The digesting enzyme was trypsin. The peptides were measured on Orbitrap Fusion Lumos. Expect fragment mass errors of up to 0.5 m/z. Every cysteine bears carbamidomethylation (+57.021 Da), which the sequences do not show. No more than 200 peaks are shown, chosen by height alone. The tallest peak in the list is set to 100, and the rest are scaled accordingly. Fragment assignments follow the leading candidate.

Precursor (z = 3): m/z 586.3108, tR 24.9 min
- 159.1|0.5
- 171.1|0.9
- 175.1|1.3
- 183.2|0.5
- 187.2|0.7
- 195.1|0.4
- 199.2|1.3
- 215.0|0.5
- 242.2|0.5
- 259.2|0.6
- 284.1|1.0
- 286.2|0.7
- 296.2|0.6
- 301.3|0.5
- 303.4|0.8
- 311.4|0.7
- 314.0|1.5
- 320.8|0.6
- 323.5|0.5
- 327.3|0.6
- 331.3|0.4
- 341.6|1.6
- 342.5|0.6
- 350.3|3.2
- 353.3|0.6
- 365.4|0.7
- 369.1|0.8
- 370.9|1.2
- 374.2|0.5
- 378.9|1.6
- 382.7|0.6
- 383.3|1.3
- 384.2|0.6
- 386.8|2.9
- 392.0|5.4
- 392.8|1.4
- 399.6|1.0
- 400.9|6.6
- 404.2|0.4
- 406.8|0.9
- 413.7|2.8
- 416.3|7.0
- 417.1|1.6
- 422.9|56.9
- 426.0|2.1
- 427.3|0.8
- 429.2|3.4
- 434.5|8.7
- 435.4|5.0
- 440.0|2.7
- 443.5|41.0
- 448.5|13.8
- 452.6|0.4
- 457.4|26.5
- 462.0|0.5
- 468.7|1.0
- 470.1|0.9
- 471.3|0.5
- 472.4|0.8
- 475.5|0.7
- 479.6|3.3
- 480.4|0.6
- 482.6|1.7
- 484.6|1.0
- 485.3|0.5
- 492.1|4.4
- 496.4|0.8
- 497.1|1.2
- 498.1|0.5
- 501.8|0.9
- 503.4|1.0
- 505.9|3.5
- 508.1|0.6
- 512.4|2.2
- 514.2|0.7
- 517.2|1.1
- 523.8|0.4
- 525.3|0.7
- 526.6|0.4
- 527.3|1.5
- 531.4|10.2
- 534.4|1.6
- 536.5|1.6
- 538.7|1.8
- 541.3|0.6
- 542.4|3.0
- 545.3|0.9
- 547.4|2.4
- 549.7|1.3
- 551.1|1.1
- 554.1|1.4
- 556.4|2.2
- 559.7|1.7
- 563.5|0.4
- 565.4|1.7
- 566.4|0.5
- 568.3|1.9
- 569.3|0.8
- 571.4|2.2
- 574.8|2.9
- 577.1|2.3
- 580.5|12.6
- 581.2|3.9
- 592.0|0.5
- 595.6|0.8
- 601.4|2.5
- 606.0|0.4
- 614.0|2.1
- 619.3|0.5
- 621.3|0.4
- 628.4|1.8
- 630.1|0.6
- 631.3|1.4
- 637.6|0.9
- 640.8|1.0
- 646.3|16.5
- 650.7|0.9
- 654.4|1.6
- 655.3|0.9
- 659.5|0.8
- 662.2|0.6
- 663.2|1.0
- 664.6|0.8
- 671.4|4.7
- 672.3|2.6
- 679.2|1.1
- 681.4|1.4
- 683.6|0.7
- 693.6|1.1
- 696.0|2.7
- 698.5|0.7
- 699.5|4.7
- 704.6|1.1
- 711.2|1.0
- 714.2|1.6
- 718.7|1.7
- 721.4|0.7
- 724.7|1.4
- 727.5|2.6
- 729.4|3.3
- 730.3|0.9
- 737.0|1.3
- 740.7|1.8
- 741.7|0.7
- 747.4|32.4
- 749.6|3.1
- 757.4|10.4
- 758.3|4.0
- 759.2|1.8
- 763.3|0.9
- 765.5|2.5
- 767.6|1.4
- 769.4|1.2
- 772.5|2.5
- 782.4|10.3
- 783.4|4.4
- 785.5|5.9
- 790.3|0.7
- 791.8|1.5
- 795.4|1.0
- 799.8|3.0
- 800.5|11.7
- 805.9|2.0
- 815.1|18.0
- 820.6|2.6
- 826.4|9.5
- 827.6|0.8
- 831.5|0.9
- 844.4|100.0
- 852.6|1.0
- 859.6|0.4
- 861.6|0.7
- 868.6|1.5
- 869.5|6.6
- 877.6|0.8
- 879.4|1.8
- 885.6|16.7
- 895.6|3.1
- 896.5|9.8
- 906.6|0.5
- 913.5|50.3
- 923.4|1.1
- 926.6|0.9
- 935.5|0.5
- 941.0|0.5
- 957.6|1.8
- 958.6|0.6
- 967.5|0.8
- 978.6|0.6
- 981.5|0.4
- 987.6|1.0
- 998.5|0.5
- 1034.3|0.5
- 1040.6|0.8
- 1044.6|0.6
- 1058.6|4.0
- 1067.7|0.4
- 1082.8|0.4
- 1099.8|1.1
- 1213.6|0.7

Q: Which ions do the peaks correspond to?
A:
b6 2+: 350.3
b7 2+: 400.9
y7-H2O 2+: 413.7
y3: 416.3
y7 2+: 422.9
b8-H2O 2+: 448.5
b8 2+: 457.4
y4: 531.4
p-H2O 3+: 580.5
b11 2+: 614.0
y5: 646.3
b6: 699.5
y6-H2O: 729.4
y6-H2O isotope: 730.3
y6: 747.4
b7-H2O: 782.4
b7: 800.5
y14 2+: 815.1
y7-H2O: 826.4
y7-H2O isotope: 827.6
y7: 844.4
a8: 885.6
b8-NH3: 896.5
b8: 913.5
y9: 1058.6

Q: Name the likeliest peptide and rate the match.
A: KLERGDTLPTDDIQR (very high, 99%)